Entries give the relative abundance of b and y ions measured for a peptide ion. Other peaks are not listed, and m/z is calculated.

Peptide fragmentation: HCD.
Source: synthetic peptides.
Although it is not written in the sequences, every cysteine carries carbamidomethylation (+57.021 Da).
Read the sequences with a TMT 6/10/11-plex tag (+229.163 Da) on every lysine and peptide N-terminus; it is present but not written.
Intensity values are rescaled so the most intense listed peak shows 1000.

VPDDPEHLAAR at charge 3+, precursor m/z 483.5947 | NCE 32
175.12: 90 "y1"; 246.16: 40 "y2"; 284.17: 500 "y5²⁺"; 317.19: 260 "y3"; 329.24: 340 "b1"; 348.69: 40 "y6²⁺"; 397.22: 630 "y7²⁺"; 430.28: 460 "y4"; 454.73: 110 "y8²⁺"; 510.25: 100 "b7²⁺";
541.32: 250 "b3"; 560.77: 80 "y10²⁺"; 566.80: 20 "b8²⁺"; 567.34: 450 "y5"; 602.31: 20 "b9²⁺"; 656.35: 1000 "b4"; 696.38: 160 "y6"; 753.40: 20 "b5"; 793.43: 60 "y7"; 882.44: 220 "b6"

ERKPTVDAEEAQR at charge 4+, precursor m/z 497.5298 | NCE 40
175.12: 500 "y1"; 258.16: 100 "b2²⁺"; 291.53: 20 "b3³⁺"; 303.18: 100 "y2"; 357.56: 70 "b5³⁺"; 359.21: 50 "b1"; 374.21: 400 "y3"; 390.59: 40 "b6³⁺"; 428.93: 1000 "b7³⁺"; 436.79: 30 "b3²⁺";
452.61: 80 "b8³⁺"; 495.62: 260 "b9³⁺"; 503.26: 410 "y4"; 515.31: 60 "b2"; 535.84: 30 "b5²⁺"; 538.63: 190 "b10³⁺"; 543.64: 20 "y12³⁺"; 562.31: 50 "b11³⁺"; 585.37: 40 "b6²⁺"; 605.00: 70 "b12³⁺";
632.30: 210 "y5"; 642.89: 360 "b7²⁺"; 678.41: 80 "b8²⁺"; 703.34: 510 "y6"; 736.90: 40 "y11²⁺"; 742.93: 180 "b9²⁺"; 807.45: 110 "b10²⁺"; 818.36: 240 "y7"; 842.97: 20 "b11²⁺"; 917.43: 70 "y8";
1018.48: 30 "y9"; 1115.53: 90 "y10"

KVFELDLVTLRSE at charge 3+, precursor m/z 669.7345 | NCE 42
148.06: 40 "y1"; 235.09: 40 "y2"; 294.22: 190 "b1²⁺"; 343.75: 150 "b2²⁺"; 391.19: 30 "y3"; 417.29: 140 "b3²⁺"; 481.81: 310 "b4²⁺"; 504.28: 40 "y4"; 538.35: 80 "b5²⁺"; 587.43: 50 "b1";
595.86: 1000 "b6²⁺"; 605.33: 120 "y5"; 652.40: 260 "b7²⁺"; 686.50: 30 "b2"; 701.94: 70 "b8²⁺"; 704.39: 120 "y6"; 752.46: 30 "b9²⁺"; 817.48: 320 "y7"; 932.50: 90 "y8"; 962.61: 40 "b4";
1045.59: 70 "y9"; 1174.63: 30 "y10"; 1190.72: 30 "b6"; 1321.70: 40 "y11"; 1420.77: 40 "y12"

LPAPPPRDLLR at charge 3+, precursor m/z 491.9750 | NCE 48
175.12: 580 "y1"; 288.20: 40 "y2"; 343.25: 1000 "b1"; 385.24: 30 "y6²⁺"; 401.29: 290 "y3"; 433.76: 110 "y7²⁺"; 440.31: 210 "b2"; 482.29: 180 "y8²⁺"; 511.34: 690 "b3"; 516.31: 90 "y4";
517.81: 40 "y9²⁺"; 537.32: 50 "b8²⁺"; 566.34: 70 "y10²⁺"; 769.47: 20 "y6"; 866.52: 20 "y7"; 963.57: 10 "y8"

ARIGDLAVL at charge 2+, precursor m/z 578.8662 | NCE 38
132.10: 80 "y1"; 231.17: 130 "y2"; 314.21: 10 "b4²⁺"; 371.72: 1000 "b5²⁺"; 415.29: 10 "y4"; 428.27: 240 "b6²⁺"; 428.77: 90 "y8²⁺"; 457.31: 20 "b2"; 463.78: 910 "b7²⁺"; 513.32: 470 "b8²⁺";
742.44: 110 "b5"; 855.52: 60 "b6"; 856.53: 20 "y8"; 926.56: 210 "b7"; 1025.63: 30 "b8"